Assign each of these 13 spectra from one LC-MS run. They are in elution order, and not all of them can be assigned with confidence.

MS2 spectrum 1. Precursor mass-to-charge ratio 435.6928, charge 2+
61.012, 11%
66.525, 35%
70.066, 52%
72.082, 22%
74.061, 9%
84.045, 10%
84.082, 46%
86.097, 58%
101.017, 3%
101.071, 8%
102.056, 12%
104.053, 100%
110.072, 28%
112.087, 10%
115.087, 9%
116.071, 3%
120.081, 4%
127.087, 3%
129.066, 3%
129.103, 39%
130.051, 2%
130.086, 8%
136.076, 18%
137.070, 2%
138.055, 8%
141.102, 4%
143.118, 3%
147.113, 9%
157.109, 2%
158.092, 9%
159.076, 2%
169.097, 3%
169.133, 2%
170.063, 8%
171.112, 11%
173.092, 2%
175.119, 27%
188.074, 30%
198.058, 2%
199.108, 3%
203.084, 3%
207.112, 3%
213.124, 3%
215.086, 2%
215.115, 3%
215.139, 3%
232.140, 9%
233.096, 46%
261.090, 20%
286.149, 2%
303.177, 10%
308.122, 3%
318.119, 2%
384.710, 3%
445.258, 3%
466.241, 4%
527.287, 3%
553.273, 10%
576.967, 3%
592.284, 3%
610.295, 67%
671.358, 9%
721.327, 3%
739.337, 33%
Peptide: MEGSYAGR (99%)
Calculated mass: 869.3702 Da
Precursor error: +1.0 ppm
Explained intensity: 47%
From protein: DUF3137 domain-containing protein (MXAN_0957, Q1DDQ5)
Residues whose order the peaks leave open: none
Assignments:
84.045: imm(E-H2O)
101.071: internal AG-CO
102.056: imm(E)
104.053: imm(M)
112.087: imm(R-NH3)
129.066: internal AG
136.076: imm(Y)
157.109: y1-H2O
158.092: y1-NH3
175.119: y1
215.115: y2-NH3
232.140: y2
233.096: a2
261.090: b2
286.149: y3-NH3
303.177: y3
308.122: internal GSY
466.241: y4
553.273: y5
592.284: y6-H2O
610.295: y6
721.327: y7-H2O
739.337: y7

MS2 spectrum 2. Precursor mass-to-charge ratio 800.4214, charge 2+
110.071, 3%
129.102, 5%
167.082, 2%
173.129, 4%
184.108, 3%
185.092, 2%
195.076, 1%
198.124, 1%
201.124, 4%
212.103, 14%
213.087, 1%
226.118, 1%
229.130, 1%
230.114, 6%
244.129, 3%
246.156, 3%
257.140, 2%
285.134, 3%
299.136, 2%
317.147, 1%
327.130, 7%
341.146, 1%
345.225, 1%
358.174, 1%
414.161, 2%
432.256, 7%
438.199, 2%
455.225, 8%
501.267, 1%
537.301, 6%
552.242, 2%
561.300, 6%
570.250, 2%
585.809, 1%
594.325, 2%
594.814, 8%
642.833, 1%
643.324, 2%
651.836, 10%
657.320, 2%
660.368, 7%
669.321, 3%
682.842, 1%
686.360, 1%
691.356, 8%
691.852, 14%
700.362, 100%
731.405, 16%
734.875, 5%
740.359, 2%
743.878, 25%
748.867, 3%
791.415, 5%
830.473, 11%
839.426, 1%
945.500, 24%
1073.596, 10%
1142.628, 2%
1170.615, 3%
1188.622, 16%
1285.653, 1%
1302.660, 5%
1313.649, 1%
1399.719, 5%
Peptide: ISPNN[Deamidated]KDVAVESVAR (95%)
Calculated mass: 1598.8264 Da
Precursor error: +1.2 ppm
Explained intensity: 88%
From protein: Transporter, MotA/TolQ/ExbB proton channel family (MXAN_1448, Q1DCB8)
Residues whose order the peaks leave open: A14-R15
Assignments:
167.082: internal SP-H2O
173.129: a2
184.108: internal PN-CO
185.092: internal SP
201.124: b2
212.103: internal PN
229.130: y2-NH3
244.129: internal N[Deamidated]K
246.156: y2
299.136: internal SPN
327.130: internal PNN[Deamidated]
345.225: y3
358.174: internal NN[Deamidated]K
414.161: internal SPNN[Deamidated]
432.256: y4
455.225: internal PNN[Deamidated]K
537.301: y10 2+
561.300: y5
570.250: internal PNN[Deamidated]KD
585.809: y11-H2O 2+
594.814: y11 2+
642.833: y12-H2O 2+
643.324: y12-NH3 2+
651.836: y12 2+
660.368: y6
669.321: internal PNN[Deamidated]KDV
691.356: y13-H2O 2+
691.852: y13-NH3 2+
700.362: y13 2+
731.405: y7
734.875: y14-H2O 2+
743.878: y14 2+
791.415: precursor-H2O 2+
830.473: y8
945.500: y9
1073.596: y10
1170.615: y11-H2O
1188.622: y11
1302.660: y12
1399.719: y13

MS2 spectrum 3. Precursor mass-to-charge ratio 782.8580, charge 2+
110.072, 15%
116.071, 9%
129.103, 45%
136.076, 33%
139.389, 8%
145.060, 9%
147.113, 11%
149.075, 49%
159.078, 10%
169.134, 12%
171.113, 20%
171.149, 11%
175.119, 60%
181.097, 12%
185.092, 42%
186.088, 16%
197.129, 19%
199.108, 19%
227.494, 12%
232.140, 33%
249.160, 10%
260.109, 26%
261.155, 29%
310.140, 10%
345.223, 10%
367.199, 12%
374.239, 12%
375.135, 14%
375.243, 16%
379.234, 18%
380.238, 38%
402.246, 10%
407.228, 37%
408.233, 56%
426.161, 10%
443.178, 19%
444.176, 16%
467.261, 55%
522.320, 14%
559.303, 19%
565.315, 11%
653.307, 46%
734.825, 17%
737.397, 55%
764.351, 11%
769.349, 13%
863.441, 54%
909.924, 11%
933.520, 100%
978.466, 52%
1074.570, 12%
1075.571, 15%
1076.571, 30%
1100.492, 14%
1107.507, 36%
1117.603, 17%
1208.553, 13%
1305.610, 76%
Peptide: MQPTEN[Deamidated]GEQGFIGR (99%)
Calculated mass: 1563.6988 Da
Precursor error: +1.7 ppm
Explained intensity: 29%
From protein: Cation efflux system protein CusA (MXAN_0988, Q1DDM4)
Residues whose order the peaks leave open: M1-Q2, G7-F11
Assignments:
175.119: y1
232.140: y2
260.109: b2
345.223: y3
443.178: internal PTEN[Deamidated]
653.307: y12 2+
863.441: y8
978.466: y9
1107.507: y10
1208.553: y11
1305.610: y12

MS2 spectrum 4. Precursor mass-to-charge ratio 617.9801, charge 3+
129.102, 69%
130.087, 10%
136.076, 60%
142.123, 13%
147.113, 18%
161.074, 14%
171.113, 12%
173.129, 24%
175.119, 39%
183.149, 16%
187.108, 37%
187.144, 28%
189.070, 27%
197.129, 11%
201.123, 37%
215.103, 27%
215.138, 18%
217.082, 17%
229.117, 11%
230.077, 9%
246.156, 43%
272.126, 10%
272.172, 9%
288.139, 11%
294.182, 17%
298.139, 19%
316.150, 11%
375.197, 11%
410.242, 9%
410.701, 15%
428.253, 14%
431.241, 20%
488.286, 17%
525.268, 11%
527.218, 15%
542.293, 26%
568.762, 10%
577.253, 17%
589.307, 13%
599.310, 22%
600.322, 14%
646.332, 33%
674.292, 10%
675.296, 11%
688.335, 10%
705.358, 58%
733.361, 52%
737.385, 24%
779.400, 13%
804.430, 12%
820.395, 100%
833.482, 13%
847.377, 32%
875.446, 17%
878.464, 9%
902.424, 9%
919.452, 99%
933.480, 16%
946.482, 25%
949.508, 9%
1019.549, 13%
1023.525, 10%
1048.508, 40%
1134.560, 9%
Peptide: KLAN[Deamidated]NYVDISSGSAHFK (75%); KLANN[Deamidated]YVDISSGSAHFK (20%)
Too few site-determining ions to place the modification firmly.
From protein: Beta sliding clamp (dnaN, Q1DFQ6)
Assignments (top candidate):
129.102: y1-H2O
130.087: y1-NH3
136.076: imm(Y)
147.113: y1
173.129: internal IS-CO
187.108: internal VD-CO
201.123: internal IS
215.103: internal VD
229.117: internal DI
230.077: internal N[Deamidated]N
294.182: y2
298.139: internal DIS-H2O
316.150: internal DIS
410.242: b4-H2O
410.701: y8 2+
428.253: b4
431.241: y3
525.268: b5-NH3
542.293: b5
589.307: y5
646.332: y6
688.335: b6-NH3
705.358: b6
733.361: y7
804.430: b7
820.395: y8
902.424: b8-NH3
919.452: b8
933.480: y9
1048.508: y10

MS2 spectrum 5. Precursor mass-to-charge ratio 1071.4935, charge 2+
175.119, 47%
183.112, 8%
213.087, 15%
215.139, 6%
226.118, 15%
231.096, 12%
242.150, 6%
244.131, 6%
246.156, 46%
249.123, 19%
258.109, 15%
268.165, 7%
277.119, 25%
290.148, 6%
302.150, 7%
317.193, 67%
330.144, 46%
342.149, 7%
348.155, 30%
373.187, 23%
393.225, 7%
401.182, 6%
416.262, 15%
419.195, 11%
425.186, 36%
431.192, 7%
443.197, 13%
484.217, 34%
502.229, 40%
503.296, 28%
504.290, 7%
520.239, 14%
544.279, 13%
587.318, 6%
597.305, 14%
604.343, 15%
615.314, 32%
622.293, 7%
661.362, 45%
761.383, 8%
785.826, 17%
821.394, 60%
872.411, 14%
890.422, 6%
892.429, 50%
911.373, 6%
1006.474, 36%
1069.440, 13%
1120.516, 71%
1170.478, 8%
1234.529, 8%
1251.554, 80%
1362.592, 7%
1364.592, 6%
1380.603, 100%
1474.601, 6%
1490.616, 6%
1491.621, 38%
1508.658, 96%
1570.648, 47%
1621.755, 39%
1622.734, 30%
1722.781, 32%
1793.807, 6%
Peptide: EFAATLQEMNNAC[Carbamidomethyl]GTSVAAR at M+1 (99%)
Calculated mass: 2139.9677 Da
Explained intensity: 77%
From protein: Uncharacterized protein (MXAN_6184, Q1CZ58)
Residues whose order the peaks leave open: E1-F2
Assignments:
175.119: y1
215.139: internal TL
226.118: internal AAT-H2O
242.150: internal LQ
244.131: internal AAT
246.156: y2
249.123: a2
258.109: internal QE
277.119: b2
290.148: internal FAA
317.193: y3
330.144: b3-H2O
348.155: b3
401.182: b4-H2O
416.262: y4
419.195: b4
502.229: b5-H2O
503.296: y5
520.239: b5
587.318: y6-NH3
604.343: y6
615.314: b6-H2O
661.362: y7
761.383: b7
821.394: y8
872.411: b8-H2O
890.422: b8
892.429: y9
1006.474: y10
1120.516: y11
1234.529: y12-NH3
1251.554: y12
1362.592: y13-H2O
1380.603: y13
1491.621: y14-NH3
1508.658: y14
1621.755: y15
1722.781: y16

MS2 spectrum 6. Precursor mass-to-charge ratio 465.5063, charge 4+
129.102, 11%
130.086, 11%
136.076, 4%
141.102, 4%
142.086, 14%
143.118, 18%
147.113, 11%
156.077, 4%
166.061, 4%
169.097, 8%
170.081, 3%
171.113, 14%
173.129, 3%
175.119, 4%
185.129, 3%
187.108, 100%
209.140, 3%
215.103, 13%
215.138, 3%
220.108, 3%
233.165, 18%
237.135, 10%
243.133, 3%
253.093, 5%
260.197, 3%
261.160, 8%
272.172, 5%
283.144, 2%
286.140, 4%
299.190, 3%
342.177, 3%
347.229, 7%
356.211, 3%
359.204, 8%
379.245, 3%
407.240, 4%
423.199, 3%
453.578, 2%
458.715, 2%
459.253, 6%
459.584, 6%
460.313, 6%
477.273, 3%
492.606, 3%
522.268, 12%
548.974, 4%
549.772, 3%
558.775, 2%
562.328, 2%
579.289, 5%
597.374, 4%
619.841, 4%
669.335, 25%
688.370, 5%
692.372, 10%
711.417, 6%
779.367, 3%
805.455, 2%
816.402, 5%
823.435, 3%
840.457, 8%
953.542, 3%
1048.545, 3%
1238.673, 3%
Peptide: DVAVVHN[Deamidated]GIIENHLSLK (99%)
Calculated mass: 1857.9949 Da
Precursor error: +0.7 ppm
Explained intensity: 62%
From protein: Glutamine--fructose-6-phosphate aminotransferase [isomerizing] (glmS, Q1DCI0)
Residues whose order the peaks leave open: D1-V2, G8-I9
Assignments:
129.102: y1-H2O
130.086: y1-NH3
143.118: internal VA-CO
147.113: y1
171.113: internal VA
187.108: a2
209.140: internal VH-CO
215.103: b2
215.138: internal IE-CO
237.135: internal VH
243.133: internal IE
253.093: internal HN[Deamidated]
260.197: y2
286.140: b3
299.190: y5 2+
347.229: y3
356.211: y6 2+
407.240: internal AVVH
423.199: internal HN[Deamidated]GI
459.253: y12 3+
459.584: y12 3+ M+1
460.313: y4
477.273: y8 2+
548.974: y15 3+
562.328: y10 2+
597.374: y5
619.841: y11 2+
688.370: y12 2+
711.417: y6
823.435: y7-NH3
840.457: y7
953.542: y8
1238.673: y11

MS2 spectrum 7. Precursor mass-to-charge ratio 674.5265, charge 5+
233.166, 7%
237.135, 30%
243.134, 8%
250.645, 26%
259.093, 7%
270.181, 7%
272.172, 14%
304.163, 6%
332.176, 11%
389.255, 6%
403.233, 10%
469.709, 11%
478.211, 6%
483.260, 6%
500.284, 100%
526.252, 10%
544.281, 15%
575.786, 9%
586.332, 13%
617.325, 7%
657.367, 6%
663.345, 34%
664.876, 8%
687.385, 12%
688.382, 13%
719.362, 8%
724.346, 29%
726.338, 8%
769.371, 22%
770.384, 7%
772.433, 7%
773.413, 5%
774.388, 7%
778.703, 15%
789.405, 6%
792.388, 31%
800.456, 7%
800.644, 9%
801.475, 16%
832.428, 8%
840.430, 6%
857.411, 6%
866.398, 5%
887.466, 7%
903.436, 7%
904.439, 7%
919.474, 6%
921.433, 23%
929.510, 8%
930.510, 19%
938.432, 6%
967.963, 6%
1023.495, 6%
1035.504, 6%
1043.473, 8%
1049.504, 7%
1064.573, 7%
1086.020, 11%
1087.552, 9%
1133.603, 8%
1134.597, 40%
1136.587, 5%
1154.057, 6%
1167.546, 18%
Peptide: VHGSESFGHLVDDAVQLHGGAGYIEEYPVER at M+1 (90%)
Calculated mass: 3366.5905 Da
Explained intensity: 50%
From protein: Acyl-CoA dehydrogenase (MXAN_5616, Q1D0R8)
Residues whose order the peaks leave open: V1-H2, G3-H9, D12-A14, V15-G22, E30-R31
Assignments:
237.135: b2
243.134: internal IE
250.645: y4 2+
259.093: internal EE
304.163: y2
332.176: y5 2+
403.233: y3
469.709: b9 2+
483.260: y4-NH3
500.284: y4
526.252: b10 2+
575.786: b11 2+
663.345: y5
724.346: b22 3+
726.338: b14 2+
778.703: b23 3+
792.388: y6
921.433: y7
1086.020: b22 2+
1167.546: b23 2+

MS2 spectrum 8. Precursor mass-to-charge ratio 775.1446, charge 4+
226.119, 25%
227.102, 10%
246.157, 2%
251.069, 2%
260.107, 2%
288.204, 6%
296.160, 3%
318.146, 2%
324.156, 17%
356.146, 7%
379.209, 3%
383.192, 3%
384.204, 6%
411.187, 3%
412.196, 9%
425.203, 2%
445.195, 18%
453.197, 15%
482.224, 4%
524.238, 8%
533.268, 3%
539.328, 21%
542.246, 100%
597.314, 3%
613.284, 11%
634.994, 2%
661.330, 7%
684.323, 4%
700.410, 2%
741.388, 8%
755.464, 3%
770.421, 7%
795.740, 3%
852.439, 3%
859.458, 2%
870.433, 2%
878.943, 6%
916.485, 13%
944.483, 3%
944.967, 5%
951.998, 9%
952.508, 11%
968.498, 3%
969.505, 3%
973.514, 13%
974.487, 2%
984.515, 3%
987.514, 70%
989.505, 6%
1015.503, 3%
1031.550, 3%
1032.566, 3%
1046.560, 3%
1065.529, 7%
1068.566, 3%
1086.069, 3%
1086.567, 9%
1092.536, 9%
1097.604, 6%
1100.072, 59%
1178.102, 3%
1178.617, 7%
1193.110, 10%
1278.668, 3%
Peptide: GAFRPHELLEERPALDAAPQWVAPPEEA at M+1 (90%)
Calculated mass: 3095.5465 Da
Explained intensity: 65%
From protein: Aspartate/glutamate leucyltransferase (bpt, Q1D9U3)
Residues whose order the peaks leave open: G1-E10, E11-D16, P19-Q20, P25-A28
Assignments:
226.119: internal PQ
227.102: internal PE
324.156: internal PPE
356.146: internal PEE
384.204: b10 3+
412.196: internal PQW
445.195: y4
453.197: internal PPEE
524.238: y5-H2O
542.246: y5
613.284: y6
634.994: b17 3+
795.740: b21 3+
852.439: b23 3+
916.485: b16 2+
951.998: b17 2+
987.514: b18 2+
1100.072: b20 2+
1193.110: b21 2+

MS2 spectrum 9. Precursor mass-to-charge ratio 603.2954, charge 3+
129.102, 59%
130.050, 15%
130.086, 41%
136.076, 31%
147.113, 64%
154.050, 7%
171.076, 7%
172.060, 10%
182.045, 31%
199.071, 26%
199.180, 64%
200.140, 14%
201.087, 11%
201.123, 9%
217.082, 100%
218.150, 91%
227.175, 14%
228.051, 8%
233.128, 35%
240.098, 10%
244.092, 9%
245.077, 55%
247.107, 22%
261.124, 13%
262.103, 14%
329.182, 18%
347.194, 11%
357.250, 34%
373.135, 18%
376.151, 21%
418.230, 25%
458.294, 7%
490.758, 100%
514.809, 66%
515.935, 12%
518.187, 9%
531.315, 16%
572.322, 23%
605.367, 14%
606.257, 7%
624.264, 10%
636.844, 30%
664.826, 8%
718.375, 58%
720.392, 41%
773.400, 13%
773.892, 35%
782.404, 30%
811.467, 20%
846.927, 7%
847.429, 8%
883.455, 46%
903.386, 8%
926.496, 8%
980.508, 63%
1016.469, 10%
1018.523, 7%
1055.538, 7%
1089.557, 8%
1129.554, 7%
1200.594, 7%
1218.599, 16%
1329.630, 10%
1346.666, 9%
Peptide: N[Deamidated]EQYEDLRDIIAEAK (98%)
Calculated mass: 1806.8636 Da
Precursor error: +0.4 ppm
Explained intensity: 58%
From protein: fructose-bisphosphate aldolase (MXAN_3743, Q1D5Z8)
Residues whose order the peaks leave open: L7-I10
Assignments:
129.102: y1-H2O
130.086: y1-NH3
136.076: imm(Y)
147.113: y1
199.180: internal II-CO
200.140: y2-H2O
201.087: internal AE
201.123: y2-NH3
217.082: a2
218.150: y2
227.175: internal II
228.051: b2-NH3
245.077: b2
329.182: y3-H2O
347.194: y3
373.135: b3
418.230: y4
514.809: y9 2+
518.187: b4-H2O
531.315: y5
572.322: y10 2+
636.844: y11 2+
718.375: y12 2+
773.400: y13-H2O 2+
773.892: y13-NH3 2+
782.404: y13 2+
846.927: y14 2+
847.429: y14 2+ M+1

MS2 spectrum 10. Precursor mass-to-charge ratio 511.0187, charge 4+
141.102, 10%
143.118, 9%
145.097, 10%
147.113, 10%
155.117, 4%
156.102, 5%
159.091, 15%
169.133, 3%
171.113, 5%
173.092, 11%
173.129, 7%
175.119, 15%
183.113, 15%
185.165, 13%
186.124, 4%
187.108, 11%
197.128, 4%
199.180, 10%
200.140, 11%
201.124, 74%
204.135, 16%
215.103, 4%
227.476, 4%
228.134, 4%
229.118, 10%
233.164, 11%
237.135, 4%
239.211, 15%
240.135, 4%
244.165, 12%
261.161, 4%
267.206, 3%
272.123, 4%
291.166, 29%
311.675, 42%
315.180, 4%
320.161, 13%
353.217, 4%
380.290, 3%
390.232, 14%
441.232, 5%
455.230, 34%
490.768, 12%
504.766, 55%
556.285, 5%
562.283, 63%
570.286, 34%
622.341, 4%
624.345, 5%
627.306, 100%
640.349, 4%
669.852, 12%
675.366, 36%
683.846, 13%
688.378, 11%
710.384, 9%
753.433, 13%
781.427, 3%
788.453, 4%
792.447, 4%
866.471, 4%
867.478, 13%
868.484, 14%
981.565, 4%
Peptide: RPRPN[Deamidated]ASEVMNLIGDVSGK (90%)
Calculated mass: 2040.0422 Da
Precursor error: +1.7 ppm
Explained intensity: 65%
From protein: Ribose-phosphate pyrophosphokinase (prs, Q1D294)
Residues whose order the peaks leave open: R1-N5, A6-E8, G14-D15
Assignments:
143.118: internal IG-CO
147.113: y1
171.113: internal IG
186.124: y2-H2O
187.108: y2-NH3
200.140: internal NL-CO
201.124: internal EV-CO
204.135: y2
215.103: internal DV
228.134: internal NL
229.118: internal EV
237.135: b2-NH3
272.123: internal GDV
291.166: y3
311.675: b5 2+
390.232: y4
455.230: b8 2+
504.766: b9 2+
562.283: y6
570.286: b10 2+
622.341: b5
627.306: b11 2+
675.366: y7
683.846: b12 2+
788.453: y8

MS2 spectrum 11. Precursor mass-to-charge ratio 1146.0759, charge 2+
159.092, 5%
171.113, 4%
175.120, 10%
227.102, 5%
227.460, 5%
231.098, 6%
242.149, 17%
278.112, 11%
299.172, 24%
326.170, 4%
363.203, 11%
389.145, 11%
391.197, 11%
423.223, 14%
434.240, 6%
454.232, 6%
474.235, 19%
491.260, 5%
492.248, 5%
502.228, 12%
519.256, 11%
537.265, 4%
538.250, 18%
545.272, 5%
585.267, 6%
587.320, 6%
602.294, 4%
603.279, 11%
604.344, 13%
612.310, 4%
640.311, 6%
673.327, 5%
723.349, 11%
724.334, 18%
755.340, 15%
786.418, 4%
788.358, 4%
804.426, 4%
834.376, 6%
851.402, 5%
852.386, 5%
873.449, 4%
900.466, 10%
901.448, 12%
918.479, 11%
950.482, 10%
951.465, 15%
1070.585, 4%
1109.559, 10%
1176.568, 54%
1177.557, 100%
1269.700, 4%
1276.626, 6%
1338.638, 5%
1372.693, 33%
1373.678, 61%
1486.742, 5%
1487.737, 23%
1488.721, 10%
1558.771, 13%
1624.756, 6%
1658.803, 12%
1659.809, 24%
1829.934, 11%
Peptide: LQGYGITANPVPEVQWN[Deamidated]FEK (95%)
Calculated mass: 2290.1270 Da
Precursor error: +4.5 ppm
Explained intensity: 61%
From protein: Glutathione peroxidase (MXAN_7090, Q1CWM0)
Residues whose order the peaks leave open: L1-Q2, P12-E13, F18-K20
Assignments:
159.092: imm(W)
171.113: internal GI
227.102: internal PE
242.149: b2
278.112: internal GYG
299.172: b3
326.170: internal VPE
391.197: internal GYGI
423.223: y3
454.232: internal PEVQ
491.260: a5
502.228: b5-NH3
519.256: b5
538.250: y4
640.311: internal PEVQW
724.334: y5
755.340: internal PEVQWN[Deamidated]
786.418: b8-H2O
804.426: b8
834.376: y6-H2O
852.386: y6
900.466: b9-H2O
901.448: b9-NH3
918.479: b9
951.465: y7
1177.557: y9
1276.626: y10
1373.678: y11
1487.737: y12
1558.771: y13
1659.809: y14
1829.934: y16

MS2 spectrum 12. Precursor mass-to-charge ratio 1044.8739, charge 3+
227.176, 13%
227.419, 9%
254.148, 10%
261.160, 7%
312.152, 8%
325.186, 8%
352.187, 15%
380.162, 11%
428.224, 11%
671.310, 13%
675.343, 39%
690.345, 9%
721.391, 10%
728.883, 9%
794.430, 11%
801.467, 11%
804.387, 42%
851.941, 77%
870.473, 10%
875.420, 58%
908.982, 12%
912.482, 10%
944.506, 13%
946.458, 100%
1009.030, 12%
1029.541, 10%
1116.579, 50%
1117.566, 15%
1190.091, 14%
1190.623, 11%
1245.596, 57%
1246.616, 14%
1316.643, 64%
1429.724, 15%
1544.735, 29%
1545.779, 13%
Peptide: RVGDQDKLFGSVTALDIAEAVAAEGQSIDR at M+1 (90%)
Calculated mass: 3130.5895 Da
Explained intensity: 72%
From protein: Large ribosomal subunit protein bL9 (rplI, Q1D289)
Residues whose order the peaks leave open: R1-D4, Q5-D6, K7-L8, F9-G10, S11-L15, E19-V21, G25-R30
Assignments:
261.160: internal LF
428.224: b4
671.310: b6
675.343: y6
728.883: b14-H2O 2+
794.430: b15 2+
804.387: y7
851.941: b16 2+
875.420: y8
912.482: b8
946.458: y9
1116.579: b10
1245.596: y12
1316.643: y13
1429.724: y14
1544.735: y15

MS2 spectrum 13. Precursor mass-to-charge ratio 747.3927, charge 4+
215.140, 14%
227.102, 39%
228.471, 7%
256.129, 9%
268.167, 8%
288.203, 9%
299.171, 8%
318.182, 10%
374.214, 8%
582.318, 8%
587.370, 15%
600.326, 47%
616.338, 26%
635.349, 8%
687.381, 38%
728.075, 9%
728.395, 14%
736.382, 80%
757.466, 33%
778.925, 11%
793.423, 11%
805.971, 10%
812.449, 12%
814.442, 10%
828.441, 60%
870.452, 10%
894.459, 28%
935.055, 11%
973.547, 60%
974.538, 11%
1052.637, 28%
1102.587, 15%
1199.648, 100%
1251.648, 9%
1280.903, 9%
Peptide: KANEFRPDVVLSDLAMPETDGLWLLR at M+1 (90%)
Calculated mass: 2984.5430 Da
Explained intensity: 61%
From protein: Sigma-54 dependent DNA-binding reponse regulator Nla6 (nla6, Q1D552)
Residues whose order the peaks leave open: K1-L11, S12-D13, L14-A15, T19-D20, G21-L22, W23-L24, L25-R26
Assignments:
227.102: internal PE
288.203: y2
587.370: y4
600.326: y10 2+
635.349: b11 2+
728.395: b6-H2O
736.382: b13 2+
757.466: y6
828.441: b15 2+
973.547: y8
1102.587: y9
1199.648: y10

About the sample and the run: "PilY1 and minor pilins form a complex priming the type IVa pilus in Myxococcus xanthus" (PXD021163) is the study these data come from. The sample was sourced from Myxococcus xanthus DK 1622. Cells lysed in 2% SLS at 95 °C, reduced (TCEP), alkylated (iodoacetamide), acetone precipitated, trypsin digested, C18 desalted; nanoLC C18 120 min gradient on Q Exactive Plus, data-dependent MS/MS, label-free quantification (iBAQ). The sample: strain: DK1622 derivative. Digestion protease: trypsin.